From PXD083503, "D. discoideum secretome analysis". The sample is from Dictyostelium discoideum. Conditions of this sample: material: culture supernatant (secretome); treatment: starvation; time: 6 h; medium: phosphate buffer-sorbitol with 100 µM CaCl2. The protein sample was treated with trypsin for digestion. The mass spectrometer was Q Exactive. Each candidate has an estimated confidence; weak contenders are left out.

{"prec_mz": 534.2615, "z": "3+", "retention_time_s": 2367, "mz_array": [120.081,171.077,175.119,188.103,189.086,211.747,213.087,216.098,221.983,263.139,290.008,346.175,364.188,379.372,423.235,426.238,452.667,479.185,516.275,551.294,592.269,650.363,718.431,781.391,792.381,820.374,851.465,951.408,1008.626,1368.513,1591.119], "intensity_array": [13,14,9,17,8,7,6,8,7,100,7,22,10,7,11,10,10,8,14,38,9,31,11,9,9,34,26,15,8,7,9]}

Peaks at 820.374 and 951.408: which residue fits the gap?
The difference is 131.034, which corresponds to methionine (M), residue mass 131.040.

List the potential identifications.
RFWSNEMVQTFR
Chance of being right: 99%
Close rivals: none in contention

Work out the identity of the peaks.
120.081: imm F
175.119: y1
423.235: y3
551.294: y4
650.363: y5
792.381: a6
820.374: b6
951.408: b7

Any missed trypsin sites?
1, C-terminal to R1.

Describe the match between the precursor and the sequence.
The mass error is +0.6 ppm, as the calculated m/z is 534.2612.

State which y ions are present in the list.
y1, y3, y4 and y5.